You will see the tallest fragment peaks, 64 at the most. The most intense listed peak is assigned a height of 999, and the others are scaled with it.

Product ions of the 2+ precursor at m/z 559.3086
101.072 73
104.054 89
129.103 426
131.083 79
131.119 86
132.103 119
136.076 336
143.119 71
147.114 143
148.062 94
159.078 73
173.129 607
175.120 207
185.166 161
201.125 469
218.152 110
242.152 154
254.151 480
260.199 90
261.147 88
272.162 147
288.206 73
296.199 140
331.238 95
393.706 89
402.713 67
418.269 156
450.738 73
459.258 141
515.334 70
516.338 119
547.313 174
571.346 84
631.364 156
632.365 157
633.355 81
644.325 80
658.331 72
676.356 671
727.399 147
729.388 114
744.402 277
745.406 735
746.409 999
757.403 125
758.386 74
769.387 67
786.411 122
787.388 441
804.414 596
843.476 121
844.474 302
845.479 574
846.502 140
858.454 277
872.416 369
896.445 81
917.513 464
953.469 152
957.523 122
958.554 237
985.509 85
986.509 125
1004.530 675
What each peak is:
101.072  Imm-Q
129.103  y1-H2O
147.114  y1
173.129  a2
201.125  b2
218.152  y2
296.199  b3-H2O
331.238  y3
393.706  y7-H2O++
402.713  y7++
418.269  y4
450.738  y8-NH3++
459.258  y8++
547.313  y5
676.356  y6
786.411  y7-H2O
787.388  b7
804.414  y7
1004.530  y9
Peptide candidates:
1. LSLQEESLAK (prob. 90%)
Modifications: none; Formula: C48H84N12O18; Theoretical neutral mass: 1116.6027 Da; Precursor error: -0.0 ppm; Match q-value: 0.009; Measured neutral mass: 1116.603 Da; Order taken from the database: none
Probably co-isolated: GTLVNDQVLR (2+, m/z 557.82): b2 159.078, y1 175.120, b3 272.162, y2 288.206, y4 515.334, y6 744.402, y7 843.476

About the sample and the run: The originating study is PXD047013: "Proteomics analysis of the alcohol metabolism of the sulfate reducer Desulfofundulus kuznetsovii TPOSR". Organism of origin: Desulfofundulus sp. TPOSR. Recorded for this sample: strain: TPOSR (DSM 110707); genome: GCF_011393055.1; material: cells; treatment: methanol (20 mM) as electron donor; time: mid-exponential phase. Proteolytic enzyme: trypsin. Instrument: Orbitrap Exploris 480; fragmentation: HCD.